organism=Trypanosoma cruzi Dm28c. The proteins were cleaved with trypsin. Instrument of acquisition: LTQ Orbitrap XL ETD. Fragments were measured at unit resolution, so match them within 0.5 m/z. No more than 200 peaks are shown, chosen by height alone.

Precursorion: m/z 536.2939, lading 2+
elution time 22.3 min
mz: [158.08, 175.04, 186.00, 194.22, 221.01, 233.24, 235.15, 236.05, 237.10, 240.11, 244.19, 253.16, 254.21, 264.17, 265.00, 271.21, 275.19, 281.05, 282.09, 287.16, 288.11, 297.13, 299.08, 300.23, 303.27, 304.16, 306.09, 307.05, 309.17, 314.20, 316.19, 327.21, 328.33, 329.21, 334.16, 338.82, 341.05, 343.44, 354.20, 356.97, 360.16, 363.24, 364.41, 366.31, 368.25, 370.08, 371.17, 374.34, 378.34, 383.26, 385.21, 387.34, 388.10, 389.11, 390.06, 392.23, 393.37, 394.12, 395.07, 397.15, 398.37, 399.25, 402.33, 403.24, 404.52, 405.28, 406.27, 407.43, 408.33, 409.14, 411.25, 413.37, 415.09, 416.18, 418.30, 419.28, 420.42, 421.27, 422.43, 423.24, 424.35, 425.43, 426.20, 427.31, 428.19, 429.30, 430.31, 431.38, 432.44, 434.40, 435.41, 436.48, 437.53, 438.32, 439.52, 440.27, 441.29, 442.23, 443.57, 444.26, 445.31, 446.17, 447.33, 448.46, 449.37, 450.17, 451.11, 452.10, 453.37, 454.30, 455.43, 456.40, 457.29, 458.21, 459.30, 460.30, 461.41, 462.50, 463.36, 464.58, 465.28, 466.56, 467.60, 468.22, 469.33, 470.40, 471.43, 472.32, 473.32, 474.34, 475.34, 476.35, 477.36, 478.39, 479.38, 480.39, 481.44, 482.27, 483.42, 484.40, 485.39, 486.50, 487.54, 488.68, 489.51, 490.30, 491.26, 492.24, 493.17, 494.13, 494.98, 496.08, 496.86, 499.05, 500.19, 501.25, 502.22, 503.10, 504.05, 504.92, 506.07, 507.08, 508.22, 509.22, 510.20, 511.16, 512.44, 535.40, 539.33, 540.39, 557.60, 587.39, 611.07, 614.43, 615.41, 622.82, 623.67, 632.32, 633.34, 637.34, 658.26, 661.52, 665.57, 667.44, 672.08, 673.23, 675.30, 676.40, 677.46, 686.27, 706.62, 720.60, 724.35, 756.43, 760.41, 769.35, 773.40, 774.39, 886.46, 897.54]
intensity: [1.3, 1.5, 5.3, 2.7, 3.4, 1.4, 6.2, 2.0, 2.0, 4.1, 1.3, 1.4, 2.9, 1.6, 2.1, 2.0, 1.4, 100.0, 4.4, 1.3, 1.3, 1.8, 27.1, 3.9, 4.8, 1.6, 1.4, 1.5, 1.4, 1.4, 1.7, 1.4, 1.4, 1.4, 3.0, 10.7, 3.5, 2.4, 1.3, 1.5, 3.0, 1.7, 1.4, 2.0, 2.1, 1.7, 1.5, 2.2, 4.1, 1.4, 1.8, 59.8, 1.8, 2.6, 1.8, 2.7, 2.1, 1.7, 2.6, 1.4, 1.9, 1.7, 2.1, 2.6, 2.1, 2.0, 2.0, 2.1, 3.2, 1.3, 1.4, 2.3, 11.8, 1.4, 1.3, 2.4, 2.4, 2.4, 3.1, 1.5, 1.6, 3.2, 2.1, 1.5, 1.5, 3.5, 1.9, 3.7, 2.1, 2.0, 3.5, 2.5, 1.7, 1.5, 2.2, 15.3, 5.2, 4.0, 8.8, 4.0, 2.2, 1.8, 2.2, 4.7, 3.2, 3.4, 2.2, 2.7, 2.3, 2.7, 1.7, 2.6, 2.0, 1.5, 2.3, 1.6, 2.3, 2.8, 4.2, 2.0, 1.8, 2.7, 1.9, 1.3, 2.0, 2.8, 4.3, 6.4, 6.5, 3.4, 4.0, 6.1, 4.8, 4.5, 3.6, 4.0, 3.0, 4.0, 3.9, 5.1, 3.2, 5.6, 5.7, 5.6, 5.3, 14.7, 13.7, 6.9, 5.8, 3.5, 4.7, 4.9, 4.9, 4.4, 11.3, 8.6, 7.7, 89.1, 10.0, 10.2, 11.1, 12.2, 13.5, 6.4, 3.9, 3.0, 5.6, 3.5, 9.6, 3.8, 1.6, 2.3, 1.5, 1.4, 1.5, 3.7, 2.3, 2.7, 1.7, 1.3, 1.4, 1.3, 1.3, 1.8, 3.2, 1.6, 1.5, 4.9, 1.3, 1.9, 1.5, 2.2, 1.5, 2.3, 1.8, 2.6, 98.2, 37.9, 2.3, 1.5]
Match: NAIPHVHQR
Est. probability: 99%
Modified residues: none
Precursor error: -0.1 ppm
Cleavages seen: 6 of 8
Source protein: 60S ribosomal protein L13 (TCDM_00273, V5BX72)
Measured neutral mass: 1070.573 Da
Order taken from the database: N1-A2, Q8-R9
Labelled peaks: 303.27 = y2 | 440.27 = y3 | 539.33 = y4 | 676.40 = y5 | 338.82 = y5++ | 773.40 = y6 | 387.34 = y6++ | 886.46 = y7 | 186.00 = b2 | 299.08 = b3 | 632.32 = b6 | 769.35 = b7 | 281.05 = b3-H2O | 271.21 = a3 | 441.29 = y3 isotope | 540.39 = y4 isotope | 677.46 = y5 isotope | 774.39 = y6 isotope